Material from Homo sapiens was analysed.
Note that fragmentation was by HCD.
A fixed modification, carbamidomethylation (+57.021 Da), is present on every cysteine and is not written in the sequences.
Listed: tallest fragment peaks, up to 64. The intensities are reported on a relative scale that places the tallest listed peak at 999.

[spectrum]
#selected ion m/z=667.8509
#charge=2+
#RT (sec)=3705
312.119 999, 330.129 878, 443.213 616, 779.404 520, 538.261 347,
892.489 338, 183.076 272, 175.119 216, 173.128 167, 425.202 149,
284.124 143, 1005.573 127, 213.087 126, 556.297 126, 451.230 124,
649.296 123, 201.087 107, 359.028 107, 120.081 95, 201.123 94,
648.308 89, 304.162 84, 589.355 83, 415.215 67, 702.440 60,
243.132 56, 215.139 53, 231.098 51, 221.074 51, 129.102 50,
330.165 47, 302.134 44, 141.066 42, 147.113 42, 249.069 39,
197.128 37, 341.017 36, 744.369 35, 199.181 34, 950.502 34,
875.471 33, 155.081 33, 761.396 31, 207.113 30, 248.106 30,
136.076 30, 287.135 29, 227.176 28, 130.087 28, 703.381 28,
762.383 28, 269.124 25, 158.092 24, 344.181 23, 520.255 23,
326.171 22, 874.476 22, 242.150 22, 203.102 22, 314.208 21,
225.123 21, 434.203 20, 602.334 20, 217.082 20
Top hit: (ac)-GTELLLQSFER (confidence 99%)
Error: -0.4 ppm
Residues the ladder does not order: G1-T2, L6-Q7
Peak assignments: 312.119 b3-H2O, 330.129 b3, 443.213 b4, 779.404 y6, 538.261 y4, 892.489 y7, 183.076 b2-H2O, 175.119 y1, 425.202 b4-H2O, 1005.573 y8, 213.087 int(TE-H2O), 556.297 b5, 451.230 y3, 649.296 y5-NH3, 201.087 b2, 120.081 immonium F, 648.308 y5-H2O, 304.162 y2, 243.132 int(EL), 215.139 int(EL-CO), 231.098 int(TE), 302.134 a3, 199.181 int(LL-CO), 761.396 y6-H2O, 287.135 y2-NH3, 227.176 int(LL), 762.383 y6-NH3, 158.092 y1-NH3, 344.181 int(TEL), 520.255 y4-H2O, 326.171 int(TEL-H2O), 874.476 y7-H2O, 242.150 int(LQ), 203.102 int(TE-CO), 225.123 int(EL-H2O), 434.203 y3-NH3